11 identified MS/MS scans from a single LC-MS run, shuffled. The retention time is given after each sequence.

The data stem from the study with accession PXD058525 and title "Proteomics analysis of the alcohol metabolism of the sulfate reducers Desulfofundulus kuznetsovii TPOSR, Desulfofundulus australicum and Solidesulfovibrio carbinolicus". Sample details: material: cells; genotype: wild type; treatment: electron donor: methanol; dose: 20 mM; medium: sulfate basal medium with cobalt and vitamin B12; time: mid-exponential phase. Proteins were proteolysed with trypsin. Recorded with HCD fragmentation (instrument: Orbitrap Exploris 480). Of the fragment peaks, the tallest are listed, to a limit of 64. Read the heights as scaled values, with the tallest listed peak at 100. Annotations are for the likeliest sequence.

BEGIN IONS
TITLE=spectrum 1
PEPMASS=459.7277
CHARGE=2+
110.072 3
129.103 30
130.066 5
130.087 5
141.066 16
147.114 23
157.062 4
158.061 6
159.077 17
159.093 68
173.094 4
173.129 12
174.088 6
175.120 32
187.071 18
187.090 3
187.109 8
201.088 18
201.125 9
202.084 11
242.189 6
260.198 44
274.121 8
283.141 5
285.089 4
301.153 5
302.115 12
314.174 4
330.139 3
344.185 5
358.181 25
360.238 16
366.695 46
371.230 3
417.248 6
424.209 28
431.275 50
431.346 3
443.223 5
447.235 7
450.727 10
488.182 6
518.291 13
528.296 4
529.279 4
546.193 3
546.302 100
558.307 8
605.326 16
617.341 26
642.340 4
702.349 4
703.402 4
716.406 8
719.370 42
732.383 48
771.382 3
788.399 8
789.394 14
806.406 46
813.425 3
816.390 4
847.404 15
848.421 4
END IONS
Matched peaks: 159.077 a2+, 159.093 immonium W, 175.120 y1+, 187.071 b2+, 274.121 int. DW-CO, 302.115 int. DW, 358.181 y6-NH3++, 360.238 y3+, 366.695 y6++, 424.209 y7++, 431.275 y4+, 450.727 parent-H2O++, 488.182 b4+, 528.296 y5-H2O+, 529.279 y5-NH3+, 546.302 y5+, 732.383 y6+, 847.404 y7+
Assignment: ADWDAGKR [99%]
RT: 10.8 min

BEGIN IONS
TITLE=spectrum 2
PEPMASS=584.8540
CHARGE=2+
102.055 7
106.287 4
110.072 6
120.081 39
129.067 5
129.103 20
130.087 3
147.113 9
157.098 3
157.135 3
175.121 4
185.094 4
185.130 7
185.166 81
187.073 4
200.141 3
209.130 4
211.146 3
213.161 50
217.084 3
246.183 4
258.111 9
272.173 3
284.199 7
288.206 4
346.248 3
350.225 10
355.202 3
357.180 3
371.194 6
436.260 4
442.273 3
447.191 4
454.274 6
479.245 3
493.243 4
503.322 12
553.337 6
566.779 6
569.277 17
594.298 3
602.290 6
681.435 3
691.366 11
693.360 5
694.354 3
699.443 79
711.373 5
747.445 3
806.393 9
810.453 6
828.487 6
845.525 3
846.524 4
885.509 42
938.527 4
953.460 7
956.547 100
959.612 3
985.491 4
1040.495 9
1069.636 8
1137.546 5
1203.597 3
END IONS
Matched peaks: 102.055 immonium E, 129.067 int. AG, 129.103 y1-H2O+, 130.087 y1-NH3+, 147.113 y1+, 157.098 int. VG, 157.135 int. LA-CO, 185.130 int. LA, 185.166 a2+, 187.073 int. GE, 213.161 b2+, 246.183 y2+, 258.111 int. AGE, 284.199 b3+, 350.225 y7++, 355.202 int. PVGT, 371.194 int. LAGE, 503.322 y5+, 553.337 int. PVGTVV, 681.435 y7-H2O+, 699.443 y7+, 828.487 y8+, 885.509 y9+, 938.527 y10-H2O+, 956.547 y10+, 1069.636 y11+
Assignment: VLAGEPVGTVVK [99%]
Further peaks fit a co-eluting peptide: LKHFENSEFAPSFDSEEAKK/4 at m/z 585.79, with 346.248 y3+, 691.366 y6+, 806.393 y7+, 953.460 y8+, 1040.495 y9+, 1137.546 y10+
RT: 20.9 min

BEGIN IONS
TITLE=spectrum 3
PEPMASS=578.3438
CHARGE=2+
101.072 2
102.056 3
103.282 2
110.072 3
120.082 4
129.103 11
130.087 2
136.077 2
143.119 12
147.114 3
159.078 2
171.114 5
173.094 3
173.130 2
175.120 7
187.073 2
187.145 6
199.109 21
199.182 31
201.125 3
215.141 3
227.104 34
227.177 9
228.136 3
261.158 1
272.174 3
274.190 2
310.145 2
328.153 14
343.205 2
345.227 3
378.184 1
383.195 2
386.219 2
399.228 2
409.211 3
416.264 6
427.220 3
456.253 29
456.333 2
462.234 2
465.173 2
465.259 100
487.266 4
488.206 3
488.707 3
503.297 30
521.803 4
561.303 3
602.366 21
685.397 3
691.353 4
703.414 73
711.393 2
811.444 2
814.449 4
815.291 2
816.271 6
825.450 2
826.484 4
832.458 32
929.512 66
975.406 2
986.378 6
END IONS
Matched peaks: 102.056 immonium E, 143.119 int. AV-CO, 159.078 int. SA, 171.114 int. AV, 173.130 int. TV-CO, 175.120 y1+, 199.109 int. PE-CO, 199.182 a2+, 201.125 int. TV, 227.104 int. PE, 227.177 b2+, 274.190 y2+, 328.153 int. PET, 343.205 y7-H2O++, 345.227 y3+, 416.264 y4+, 427.220 int. PETV, 456.253 y9-H2O++, 465.259 y9++, 503.297 y5+, 521.803 y10++, 602.366 y6+, 703.414 y7+, 814.449 y8-H2O+, 832.458 y8+, 929.512 y9+
Assignment: LLPETVSAAVR [99%]
RT: 25.2 min

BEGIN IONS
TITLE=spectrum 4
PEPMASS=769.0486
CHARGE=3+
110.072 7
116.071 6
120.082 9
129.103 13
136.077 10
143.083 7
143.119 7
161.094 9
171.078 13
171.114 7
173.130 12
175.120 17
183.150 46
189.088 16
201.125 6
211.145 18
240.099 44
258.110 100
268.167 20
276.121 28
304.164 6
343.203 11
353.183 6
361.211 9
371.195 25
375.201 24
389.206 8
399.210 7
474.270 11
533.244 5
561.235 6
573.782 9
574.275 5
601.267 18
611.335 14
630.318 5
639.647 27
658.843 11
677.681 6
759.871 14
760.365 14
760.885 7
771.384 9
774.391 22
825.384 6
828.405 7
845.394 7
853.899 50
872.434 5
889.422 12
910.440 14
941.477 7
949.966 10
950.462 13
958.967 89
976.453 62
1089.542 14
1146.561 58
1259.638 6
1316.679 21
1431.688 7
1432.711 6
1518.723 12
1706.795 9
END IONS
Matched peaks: 110.072 immonium H, 136.077 immonium Y, 143.119 int. IG-CO, 161.094 a2+, 171.078 b2-H2O+, 171.114 int. IG, 173.130 int. SL-CO, 175.120 y1+, 183.150 int. LP-CO, 189.088 b2+, 201.125 int. SL, 211.145 int. LP, 258.110 b3-H2O+, 268.167 int. PIG, 276.121 b3+, 304.164 y2+, 361.211 a4+, 371.195 b4-H2O+, 375.201 y3+, 389.206 b4+, 399.210 int. PIGM, 474.270 y4+, 573.782 y10++, 601.267 int. PIGMSD, 611.335 y5+, 630.318 y11++, 658.843 y12++, 759.871 y14++, 774.391 y6+, 825.384 y15++, 845.394 y16-NH3++, 853.899 y16++, 889.422 y7+, 910.440 y17++, 949.966 y18-H2O++, 950.462 y18-NH3++, 958.967 y18++, 976.453 y8+, 1089.542 y9+, 1146.561 y10+, 1259.638 y11+, 1316.679 y12+, 1431.688 y13+, 1518.723 y14+, 1706.795 y16+
Assignment: STSLPIGMSDGLGISDYHVAER [99%]
RT: 32.3 min

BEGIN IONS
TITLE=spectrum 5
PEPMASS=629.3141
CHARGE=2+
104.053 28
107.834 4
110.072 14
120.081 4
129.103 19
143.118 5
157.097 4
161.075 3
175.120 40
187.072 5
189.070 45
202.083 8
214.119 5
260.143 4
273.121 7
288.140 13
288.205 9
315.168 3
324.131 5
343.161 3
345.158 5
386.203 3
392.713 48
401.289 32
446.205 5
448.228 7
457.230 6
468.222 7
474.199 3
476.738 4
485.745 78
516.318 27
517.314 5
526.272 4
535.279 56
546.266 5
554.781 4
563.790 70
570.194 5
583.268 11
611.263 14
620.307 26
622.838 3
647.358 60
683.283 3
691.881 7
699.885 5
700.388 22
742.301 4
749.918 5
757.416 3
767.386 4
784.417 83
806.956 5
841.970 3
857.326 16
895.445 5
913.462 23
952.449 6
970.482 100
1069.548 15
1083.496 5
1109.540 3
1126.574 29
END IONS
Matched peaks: 104.053 immonium M, 110.072 immonium H, 129.103 int. GV-CO, 157.097 int. GV, 161.075 a2+, 175.120 y1+, 187.072 int. GE, 189.070 b2+, 214.119 int. GVG, 260.143 a3+, 288.140 b3+, 288.205 y2+, 324.131 int. GEH, 343.161 int. GVGE, 345.158 b4+, 392.713 y6++, 401.289 y3+, 446.205 a5+, 448.228 y7-H2O++, 457.230 y7++, 474.199 b5+, 476.738 y8-H2O++, 485.745 y8++, 516.318 y4+, 526.272 y9-H2O++, 535.279 y9++, 554.781 y10-H2O++, 563.790 y10++, 583.268 a6+, 611.263 b6+, 620.307 parent-H2O++, 647.358 y5+, 742.301 b7+, 767.386 y6-NH3+, 784.417 y6+, 857.326 b8+, 895.445 y7-H2O+, 913.462 y7+, 970.482 y8+, 1069.548 y9+, 1083.496 b10+, 1109.540 y10-NH3+, 1126.574 y10+
Assignment: MGVGEHMDIIR [99%]
RT: 22.9 min

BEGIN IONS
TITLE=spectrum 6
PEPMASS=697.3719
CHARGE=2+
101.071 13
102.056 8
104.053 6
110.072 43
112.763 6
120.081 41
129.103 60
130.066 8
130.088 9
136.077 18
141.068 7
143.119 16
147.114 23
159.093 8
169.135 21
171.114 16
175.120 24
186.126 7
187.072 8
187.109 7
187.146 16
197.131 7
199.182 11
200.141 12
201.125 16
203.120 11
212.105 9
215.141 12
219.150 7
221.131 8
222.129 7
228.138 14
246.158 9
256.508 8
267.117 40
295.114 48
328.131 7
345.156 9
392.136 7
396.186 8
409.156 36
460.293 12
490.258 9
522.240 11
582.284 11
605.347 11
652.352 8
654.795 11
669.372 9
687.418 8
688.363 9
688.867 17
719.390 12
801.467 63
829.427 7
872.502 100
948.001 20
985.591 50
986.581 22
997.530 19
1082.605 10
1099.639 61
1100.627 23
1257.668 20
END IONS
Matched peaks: 104.053 immonium M, 120.081 immonium F, 175.120 y1+, 187.146 int. LT-CO, 197.131 int. LT-H2O, 200.141 int. NL-CO, 215.141 int. LT, 228.138 int. NL, 246.158 y2+, 267.117 a2+, 295.114 b2+, 345.156 b3-CH4SO+, 392.136 b3-NH3+, 409.156 b3+, 460.293 y4+, 522.240 b4+, 687.418 y6+, 688.363 parent-H2O++, 688.867 parent-NH3++, 801.467 y7+, 872.502 y8+, 985.591 y9+, 1082.605 y10-NH3+, 1099.639 y10+
Assignment: M[+15.9949]FNLANNLTLAR [99%]
RT: 32.1 min

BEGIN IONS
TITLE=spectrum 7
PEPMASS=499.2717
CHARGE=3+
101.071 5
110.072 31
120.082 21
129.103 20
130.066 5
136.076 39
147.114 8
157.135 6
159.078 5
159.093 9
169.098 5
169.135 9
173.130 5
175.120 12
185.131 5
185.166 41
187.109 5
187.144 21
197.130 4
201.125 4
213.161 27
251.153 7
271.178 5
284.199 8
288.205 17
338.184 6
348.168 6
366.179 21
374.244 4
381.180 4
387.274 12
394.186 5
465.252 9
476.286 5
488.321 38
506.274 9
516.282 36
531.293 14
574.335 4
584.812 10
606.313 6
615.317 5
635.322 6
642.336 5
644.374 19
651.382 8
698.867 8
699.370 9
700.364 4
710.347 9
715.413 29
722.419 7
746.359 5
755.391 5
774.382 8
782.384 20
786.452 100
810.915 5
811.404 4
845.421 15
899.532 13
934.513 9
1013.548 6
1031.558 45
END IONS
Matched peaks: 110.072 immonium H, 136.076 immonium Y, 175.120 y1+, 187.109 a2+, 271.178 y2-NH3+, 288.205 y2+, 366.179 int. DIH, 381.180 int. PPDA, 387.274 y3+, 465.252 b4+, 488.321 y4+, 516.282 y9++, 584.812 y10++, 651.382 y5+, 698.867 y12++, 699.370 y12++ isotope, 722.419 y6+, 774.382 b7+, 845.421 b8+, 934.513 y8+, 1013.548 y9-H2O+, 1031.558 y9+
Assignment: VDIHPPDAYTVIR [99%]
Further peaks fit a co-eluting peptide: VLAALNEIR/2 at m/z 499.81, with 213.161 b2+, 284.199 b3+, 531.293 y4+, 644.374 y5+, 715.413 y6+, 786.452 y7+, 899.532 y8+
RT: 26.9 min

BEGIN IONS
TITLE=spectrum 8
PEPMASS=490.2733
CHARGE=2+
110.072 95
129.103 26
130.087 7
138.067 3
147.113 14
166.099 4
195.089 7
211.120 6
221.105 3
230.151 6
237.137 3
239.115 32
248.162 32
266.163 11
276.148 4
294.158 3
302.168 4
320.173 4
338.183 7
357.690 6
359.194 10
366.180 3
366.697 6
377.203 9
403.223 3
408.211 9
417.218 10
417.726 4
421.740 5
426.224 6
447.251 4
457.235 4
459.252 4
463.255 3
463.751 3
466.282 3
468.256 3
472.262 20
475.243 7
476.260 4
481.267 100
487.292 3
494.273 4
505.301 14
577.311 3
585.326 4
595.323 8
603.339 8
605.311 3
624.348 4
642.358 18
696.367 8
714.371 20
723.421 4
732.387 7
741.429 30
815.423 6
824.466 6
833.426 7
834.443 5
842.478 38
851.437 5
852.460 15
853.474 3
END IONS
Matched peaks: 110.072 immonium H, 129.103 y1-H2O+, 130.087 y1-NH3+, 147.113 y1+, 211.120 a2+, 221.105 b2-H2O+, 230.151 y2-H2O+, 237.137 int. VH, 239.115 b2+, 248.162 y2+, 266.163 int. HK, 320.173 b3-H2O+, 338.183 b3+, 357.690 b6-H2O++, 359.194 y3-H2O+, 366.697 b6++, 377.203 y3+, 408.211 b7-H2O++, 417.218 b7++, 421.740 y7++, 447.251 a4+, 457.235 b4-H2O+, 466.282 int. TVHK, 475.243 b4+, 481.267 parent-H2O++, 487.292 y4-H2O+, 494.273 int. VHKE, 505.301 y4+, 585.326 b5-H2O+, 603.339 b5+, 624.348 y5-H2O+, 642.358 y5+, 714.371 b6-H2O+, 723.421 y6-H2O+, 732.387 b6+, 741.429 y6+, 815.423 b7-H2O+, 824.466 y7-H2O+, 833.426 b7+, 842.478 y7+
Assignment: HTVHKETK [99%]
RT: 6.2 min

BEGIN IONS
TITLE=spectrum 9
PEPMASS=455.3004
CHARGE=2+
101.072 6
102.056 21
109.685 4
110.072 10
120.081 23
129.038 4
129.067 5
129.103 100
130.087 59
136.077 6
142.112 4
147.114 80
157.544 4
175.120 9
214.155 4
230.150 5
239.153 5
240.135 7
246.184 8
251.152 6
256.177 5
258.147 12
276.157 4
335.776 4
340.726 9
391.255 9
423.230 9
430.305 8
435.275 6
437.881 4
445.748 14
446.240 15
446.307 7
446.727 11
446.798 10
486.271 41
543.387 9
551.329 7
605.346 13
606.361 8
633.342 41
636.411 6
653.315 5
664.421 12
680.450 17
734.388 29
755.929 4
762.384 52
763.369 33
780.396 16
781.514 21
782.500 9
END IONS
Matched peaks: 110.072 immonium H, 129.103 y1-H2O+, 130.087 y1-NH3+, 147.114 y1+, 230.150 b2+, 246.184 y2+, 340.726 y6++, 391.255 y7++, 430.305 y4+, 435.275 int. HIAL, 543.387 y5+, 551.329 b5+, 664.421 b6+, 680.450 y6+
Assignment: KTHIALVK [99%]
RT: 10.4 min

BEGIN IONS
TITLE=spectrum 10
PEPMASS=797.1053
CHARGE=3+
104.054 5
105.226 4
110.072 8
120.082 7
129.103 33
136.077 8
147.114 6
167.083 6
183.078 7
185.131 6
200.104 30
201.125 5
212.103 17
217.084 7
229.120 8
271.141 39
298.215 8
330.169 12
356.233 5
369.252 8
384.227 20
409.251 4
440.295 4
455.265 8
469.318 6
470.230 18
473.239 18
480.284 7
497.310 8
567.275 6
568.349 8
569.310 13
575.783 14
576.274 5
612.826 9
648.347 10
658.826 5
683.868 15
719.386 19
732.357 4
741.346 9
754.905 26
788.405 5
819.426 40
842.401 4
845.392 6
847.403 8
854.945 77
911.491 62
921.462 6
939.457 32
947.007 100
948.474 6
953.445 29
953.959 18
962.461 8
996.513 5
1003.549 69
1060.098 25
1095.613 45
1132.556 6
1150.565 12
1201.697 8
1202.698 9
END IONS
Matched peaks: 183.078 b2-NH3+, 185.131 int. AL, 200.104 b2+, 271.141 b3+, 298.215 int. ALL, 356.233 a4+, 369.252 int. ALLA, 384.227 b4+, 469.318 a5+, 480.284 b5-NH3+, 497.310 b5+, 568.349 b6+, 569.310 y11++, 612.826 y12++, 648.347 y13++, 683.868 y14++, 719.386 y15++, 754.905 y16++, 819.426 y17++, 854.945 y18++, 911.491 y19++, 947.007 y20++, 1003.549 y21++, 1060.098 y22++, 1095.613 y23++
Assignment: AQALLALAEAAAASPGRPATGPQTR [99%]
RT: 34.0 min

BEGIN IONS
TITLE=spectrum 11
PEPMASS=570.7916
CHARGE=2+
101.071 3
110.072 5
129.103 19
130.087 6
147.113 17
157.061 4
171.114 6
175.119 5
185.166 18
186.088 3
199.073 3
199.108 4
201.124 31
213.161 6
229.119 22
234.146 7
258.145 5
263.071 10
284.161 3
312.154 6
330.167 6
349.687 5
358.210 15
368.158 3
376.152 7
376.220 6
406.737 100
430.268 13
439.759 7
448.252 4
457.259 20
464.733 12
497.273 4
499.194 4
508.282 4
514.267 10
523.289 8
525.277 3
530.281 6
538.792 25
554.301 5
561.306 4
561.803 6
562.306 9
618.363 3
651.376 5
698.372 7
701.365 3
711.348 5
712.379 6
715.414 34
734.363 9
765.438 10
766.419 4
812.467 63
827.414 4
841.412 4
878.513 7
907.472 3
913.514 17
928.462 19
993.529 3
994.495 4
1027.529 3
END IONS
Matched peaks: 101.071 immonium Q, 129.103 y1-H2O+, 130.087 y1-NH3+, 147.113 y1+, 199.073 b2-CH4SO+, 258.145 y2-NH3+, 263.071 b2+, 312.154 b3-CH4SO+, 358.210 y3-H2O+, 376.152 b3+, 376.220 y3+, 439.759 y7++, 497.273 y8++, 523.289 y4+, 538.792 parent-CH4SO++, 651.376 y5+, 701.365 b6-CH4SO+, 765.438 y6+, 878.513 y7+, 993.529 y8+
Assignment: M[+15.9949]DLNKFTQK [99%]
Further peaks fit a co-eluting peptide: IVTEHMPVSK/2 at m/z 570.82, with 213.161 b2+, 234.146 y2+, 430.268 y4+, 561.306 y5+, 711.348 b6+, 827.414 y7+, 907.472 b8+, 928.462 y8+, 1027.529 y9+
RT: 13.4 min